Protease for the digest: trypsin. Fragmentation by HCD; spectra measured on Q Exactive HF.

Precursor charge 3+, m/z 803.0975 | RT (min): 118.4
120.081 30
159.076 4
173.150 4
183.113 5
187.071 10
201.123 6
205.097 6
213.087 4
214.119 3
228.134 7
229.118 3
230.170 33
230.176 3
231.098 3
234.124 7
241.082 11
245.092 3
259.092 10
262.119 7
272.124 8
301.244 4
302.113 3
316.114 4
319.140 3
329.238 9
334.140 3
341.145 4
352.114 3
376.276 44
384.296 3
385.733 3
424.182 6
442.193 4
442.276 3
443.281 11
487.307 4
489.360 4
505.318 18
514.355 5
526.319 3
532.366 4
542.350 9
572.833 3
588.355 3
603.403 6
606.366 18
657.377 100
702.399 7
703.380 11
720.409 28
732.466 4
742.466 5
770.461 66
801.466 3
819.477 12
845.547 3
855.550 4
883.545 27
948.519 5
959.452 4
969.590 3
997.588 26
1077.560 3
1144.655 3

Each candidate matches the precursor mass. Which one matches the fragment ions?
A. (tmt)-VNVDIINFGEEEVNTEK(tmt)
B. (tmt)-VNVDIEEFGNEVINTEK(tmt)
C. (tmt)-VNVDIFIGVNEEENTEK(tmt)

Option: A; peptide: (tmt)-VNVDIINFGEEEVNTEK(tmt). Matching b and y ions: 15 for A, 9 for B and 9 for C.

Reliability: very strong
Annotation:
ion	m/z
imm(F)	120.081
internal-GE-CO	159.076
internal-GE	187.071
internal-DI-CO	201.123
internal-FG	205.097
internal-TE-H2O	213.087
internal-NV	214.119
internal-IN	228.134
internal-DI	229.118
whole tag	230.170
internal-TE	231.098
internal-NF-CO	234.124
internal-EE-H2O	241.082
internal-EE	259.092
internal-NF	262.119
a1	301.244
internal-GEE	316.114
internal-NFG	319.140
b1	329.238
internal-FGE	334.140
y1	376.276
b2	443.281
y2-H2O	487.307
y2	505.318
a3	514.355
b3	542.350
y3-H2O	588.355
y3	606.366
b4	657.377
y4-H2O	702.399
y4-NH3	703.380
y4	720.409
a5	742.466
b5	770.461
y5-H2O	801.466
y5	819.477
a6	855.550
b6	883.545
y6	948.519
a7	969.590
b7	997.588
y7	1077.560
b8	1144.655